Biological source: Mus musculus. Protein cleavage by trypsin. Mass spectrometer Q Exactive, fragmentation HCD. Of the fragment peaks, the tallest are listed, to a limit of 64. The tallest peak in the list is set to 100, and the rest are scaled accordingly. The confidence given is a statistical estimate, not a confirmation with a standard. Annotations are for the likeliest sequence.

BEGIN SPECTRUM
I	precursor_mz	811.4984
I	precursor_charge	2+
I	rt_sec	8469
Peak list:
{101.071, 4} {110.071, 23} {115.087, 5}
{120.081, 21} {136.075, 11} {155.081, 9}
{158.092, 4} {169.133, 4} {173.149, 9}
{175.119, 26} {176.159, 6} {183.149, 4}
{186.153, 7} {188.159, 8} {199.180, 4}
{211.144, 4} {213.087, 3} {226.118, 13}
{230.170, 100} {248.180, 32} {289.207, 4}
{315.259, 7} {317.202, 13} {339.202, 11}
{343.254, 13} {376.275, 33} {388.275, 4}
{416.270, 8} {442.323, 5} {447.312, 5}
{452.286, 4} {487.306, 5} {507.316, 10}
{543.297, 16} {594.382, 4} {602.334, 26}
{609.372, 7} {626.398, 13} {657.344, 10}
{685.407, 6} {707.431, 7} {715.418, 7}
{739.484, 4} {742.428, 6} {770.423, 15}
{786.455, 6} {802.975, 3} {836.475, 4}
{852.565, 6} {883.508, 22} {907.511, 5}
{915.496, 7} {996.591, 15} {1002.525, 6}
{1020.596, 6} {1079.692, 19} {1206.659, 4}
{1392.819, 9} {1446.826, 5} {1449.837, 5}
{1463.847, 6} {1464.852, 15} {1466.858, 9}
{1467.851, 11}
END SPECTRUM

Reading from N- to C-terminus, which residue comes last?
Arginine, R.

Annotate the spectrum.
y1 = 175.119, y5 = 626.398, y6 = 739.484, y7 = 852.565, y9 = 1079.692, b3 = 543.297, b4 = 657.344, b5 = 770.423, b6 = 883.508, b7 = 996.591, y1-17 = 158.092, y5-17 = 609.372, a5 = 742.428, precursor-17^2+ = 802.975, internal-IPQ = 339.202, internal-LIPQ = 452.286, imm Q = 101.071, tag ion = 230.170

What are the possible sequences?
(tmt)-PTDNILIPQLIR
Chance of being right: 99%

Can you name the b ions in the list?
b3, b4, b5, b6 and b7.

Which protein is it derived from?
Translocation protein SEC63 homolog (Sec63, Q8VHE0), residues 268 to 279.

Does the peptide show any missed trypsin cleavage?
No, none.

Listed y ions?
y1, y5, y6, y7 and y9.